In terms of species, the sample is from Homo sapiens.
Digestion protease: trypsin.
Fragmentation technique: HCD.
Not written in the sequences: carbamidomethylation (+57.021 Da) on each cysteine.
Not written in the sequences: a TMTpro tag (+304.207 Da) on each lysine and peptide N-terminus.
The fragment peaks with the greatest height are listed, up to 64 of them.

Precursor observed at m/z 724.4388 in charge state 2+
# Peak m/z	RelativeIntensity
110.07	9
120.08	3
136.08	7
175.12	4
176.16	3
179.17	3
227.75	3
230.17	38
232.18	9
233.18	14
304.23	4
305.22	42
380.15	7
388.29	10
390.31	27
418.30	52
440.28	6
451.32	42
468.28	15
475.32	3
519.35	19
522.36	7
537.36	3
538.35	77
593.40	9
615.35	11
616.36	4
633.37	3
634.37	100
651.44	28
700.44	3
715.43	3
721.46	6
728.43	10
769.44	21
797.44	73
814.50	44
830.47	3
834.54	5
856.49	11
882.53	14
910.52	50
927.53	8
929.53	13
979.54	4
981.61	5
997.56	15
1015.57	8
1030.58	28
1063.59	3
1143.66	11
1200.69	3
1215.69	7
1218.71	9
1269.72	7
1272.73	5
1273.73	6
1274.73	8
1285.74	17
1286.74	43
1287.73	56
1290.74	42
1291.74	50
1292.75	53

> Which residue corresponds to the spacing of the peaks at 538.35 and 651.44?
Gap: 113.09 | Match: leucine or isoleucine (L/I) | Residue mass: 113.08

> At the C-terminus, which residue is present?
K, lysine.

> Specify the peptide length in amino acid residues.
Its length is 7 residues.

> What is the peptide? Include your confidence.
LTDYISK [secure]

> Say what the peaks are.
immonium Y 136.08, intact tag 305.22, internal TDY 380.15, a1 390.31, b1 418.30, y1 451.32, b2 519.35, y2 538.35, b3-H2O 616.36, b3 634.37, y3 651.44, p-H2O++ 715.43, a4 769.44, b4 797.44, y4 814.50, a5 882.53, b5 910.52, y5 929.53, b6-H2O 979.54, b6 997.56, y6 1030.58

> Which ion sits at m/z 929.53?
m/z: 929.53 | Ion: y5 | Description: the last 5 residues (DYISK), charge 1+